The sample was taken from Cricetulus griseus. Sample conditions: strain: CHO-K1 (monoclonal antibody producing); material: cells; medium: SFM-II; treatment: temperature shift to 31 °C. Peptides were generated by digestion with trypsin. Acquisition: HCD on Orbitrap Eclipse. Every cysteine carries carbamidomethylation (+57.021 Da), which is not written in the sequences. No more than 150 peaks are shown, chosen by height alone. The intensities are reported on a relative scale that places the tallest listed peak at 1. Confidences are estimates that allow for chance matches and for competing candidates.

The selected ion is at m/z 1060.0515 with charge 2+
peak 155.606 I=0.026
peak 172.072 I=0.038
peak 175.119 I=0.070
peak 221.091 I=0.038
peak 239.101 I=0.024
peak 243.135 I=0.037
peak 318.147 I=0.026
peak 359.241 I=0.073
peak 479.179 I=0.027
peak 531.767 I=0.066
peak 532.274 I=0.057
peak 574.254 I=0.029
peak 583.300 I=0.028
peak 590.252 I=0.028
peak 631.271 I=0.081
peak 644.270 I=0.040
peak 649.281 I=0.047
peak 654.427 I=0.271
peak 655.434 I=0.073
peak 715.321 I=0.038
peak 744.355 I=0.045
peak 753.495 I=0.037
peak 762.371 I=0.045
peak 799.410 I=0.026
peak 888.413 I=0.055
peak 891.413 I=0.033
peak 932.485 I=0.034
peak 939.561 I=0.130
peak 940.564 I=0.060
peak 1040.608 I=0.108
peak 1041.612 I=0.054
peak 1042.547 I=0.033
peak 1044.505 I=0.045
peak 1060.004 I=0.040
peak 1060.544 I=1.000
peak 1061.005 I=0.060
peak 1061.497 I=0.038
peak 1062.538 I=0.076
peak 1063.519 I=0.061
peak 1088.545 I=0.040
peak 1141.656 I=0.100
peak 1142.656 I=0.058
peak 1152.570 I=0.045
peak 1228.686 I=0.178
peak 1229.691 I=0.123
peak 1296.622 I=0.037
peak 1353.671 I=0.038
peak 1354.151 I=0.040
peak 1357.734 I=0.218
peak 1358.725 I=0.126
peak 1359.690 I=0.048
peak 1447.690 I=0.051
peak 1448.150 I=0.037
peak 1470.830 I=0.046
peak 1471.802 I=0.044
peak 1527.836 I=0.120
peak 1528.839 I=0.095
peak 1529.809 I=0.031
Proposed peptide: ELSDFGLESTTGEVPVVAIR (0.99)
PTMs: none | Molecular formula: C93H151N23O33 | Monoisotopic mass: 2118.0845 Da | Share of listed intensity explained: 47% | Bond coverage: 12 of 19 | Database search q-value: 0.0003 | Cleavage: one end was not made by the enzyme
Peak identities: 654.427 (y6); 1357.734 (y13); 1228.686 (y12); 939.561 (y9); 1229.691 (y12 isotope); 1527.836 (y15); 1040.608 (y10); 1141.656 (y11); 1528.839 (y15 isotope); 631.271 (b6-H2O); 655.434 (y6 isotope); 359.241 (y3); 175.119 (y1); 940.564 (y9 isotope); 1142.656 (y11 isotope); 1041.612 (y10 isotope); 649.281 (b6); 1470.830 (y14); 762.371 (b7); 744.355 (b7-H2O); 753.495 (y7); 243.135 (b2); 891.413 (b8); 574.254 (b5-H2O)